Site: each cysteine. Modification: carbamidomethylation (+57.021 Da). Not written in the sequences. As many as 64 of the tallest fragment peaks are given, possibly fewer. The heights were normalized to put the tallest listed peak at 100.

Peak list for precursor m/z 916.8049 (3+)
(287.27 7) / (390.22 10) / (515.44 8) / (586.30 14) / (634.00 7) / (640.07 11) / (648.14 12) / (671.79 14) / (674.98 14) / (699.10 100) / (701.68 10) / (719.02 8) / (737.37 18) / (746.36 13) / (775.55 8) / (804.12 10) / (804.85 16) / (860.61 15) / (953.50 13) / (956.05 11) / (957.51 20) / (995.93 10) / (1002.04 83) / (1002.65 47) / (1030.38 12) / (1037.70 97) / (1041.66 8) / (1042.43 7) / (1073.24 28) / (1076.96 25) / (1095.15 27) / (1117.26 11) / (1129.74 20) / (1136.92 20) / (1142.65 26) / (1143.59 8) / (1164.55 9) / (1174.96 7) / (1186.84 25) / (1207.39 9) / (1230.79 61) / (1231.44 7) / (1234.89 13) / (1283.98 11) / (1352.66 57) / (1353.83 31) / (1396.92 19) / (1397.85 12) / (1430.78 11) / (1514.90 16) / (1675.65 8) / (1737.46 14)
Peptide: S[Phospho]PEPLAAPEGLPLPLGM[Oxidation]ADPALLLGGR
Confidence: good, 90%
Modified residues: phosphorylation on S1 and oxidation on M17
Chemical formula: C120H199N30O39PS
Calculated monoisotopic mass: 2747.3969 Da
Precursor error: -1.5 ppm
Matched intensity: 59%
Cleavages seen: 10 of 26
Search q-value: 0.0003
Stretches of unproven order: S1-L5, E9-G10, P12-L13, P14-L15, G16-L22, G25-R27
Peak annotations: y14++ at 699.10 | y21++ at 1037.70 | y20++ at 1002.04 | b24++ at 1230.79 | b13+ at 1352.66 | b13+ M+1 at 1353.83 | y22++ at 1073.24 | b11+ at 1142.65 | y12+ at 1186.84 | y11+ or y23++ at 1129.74 | y14+ at 1396.92 | y17++ at 860.61 | b5-H2O+ at 586.30 | b7+ at 746.36 | y19++ at 953.50 | y14+ M+1 at 1397.85 | y16++ at 804.12 | y5+ at 515.44 | b11+ M+1 at 1143.59

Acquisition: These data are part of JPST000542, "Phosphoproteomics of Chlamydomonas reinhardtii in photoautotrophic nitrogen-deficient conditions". The study asks which phosphorylation events depend on the kinase TAR1 in Chlamydomonas reinhardtii under photoautotrophic nitrogen-deficient conditions with air containing 5% CO2. Wild type, the tar1-1 mutant and a third line (C1, probably a complemented line) were sampled at 0, 0.5 and 6 h, with four replicates each, for phosphoproteomics. The peptides result from digestion with trypsin. Mass spectrometer: LTQ Orbitrap. Fragment tolerance: 0.5 m/z.